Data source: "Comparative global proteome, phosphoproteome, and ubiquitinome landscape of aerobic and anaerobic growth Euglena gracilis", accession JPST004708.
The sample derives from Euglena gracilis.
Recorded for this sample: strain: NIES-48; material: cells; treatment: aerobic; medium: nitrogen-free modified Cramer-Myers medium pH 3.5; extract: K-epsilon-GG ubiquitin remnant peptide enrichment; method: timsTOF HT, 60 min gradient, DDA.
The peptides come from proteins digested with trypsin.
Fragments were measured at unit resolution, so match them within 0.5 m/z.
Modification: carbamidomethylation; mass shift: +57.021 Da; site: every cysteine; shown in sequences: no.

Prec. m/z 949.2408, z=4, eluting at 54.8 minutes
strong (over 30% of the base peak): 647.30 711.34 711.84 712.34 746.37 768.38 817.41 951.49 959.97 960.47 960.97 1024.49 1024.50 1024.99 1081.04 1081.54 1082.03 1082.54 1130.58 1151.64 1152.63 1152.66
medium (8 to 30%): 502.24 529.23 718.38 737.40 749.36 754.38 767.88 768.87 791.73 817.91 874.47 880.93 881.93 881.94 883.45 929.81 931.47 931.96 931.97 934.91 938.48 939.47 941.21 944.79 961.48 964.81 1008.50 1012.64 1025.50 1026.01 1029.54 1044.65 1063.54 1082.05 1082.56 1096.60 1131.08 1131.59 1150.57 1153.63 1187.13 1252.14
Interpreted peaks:
880.93	y18++
931.47	y19++
960.47	y20++
1024.99	y21++
1081.04	y22++
1130.58	y23++
754.38	y23+++
1187.13	y24++
1252.14	y25++
711.34	b13++
767.88	b14++
938.48	b17++
749.36	b7-NH3
817.41	b15++ or y16++
944.79	precursor-H2O++++
First choice: DPAQAPWKELGVEIVIEGTGAFNSLDGSSKHLTAGAK, probability 0.90
Modifications: none
Calculated mass: 3792.9323 Da
Mass error: +0.5 ppm
Backbone bonds with an ion: 8 of 36
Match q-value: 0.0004
Stretches of unproven order: D1-V12, G20-K37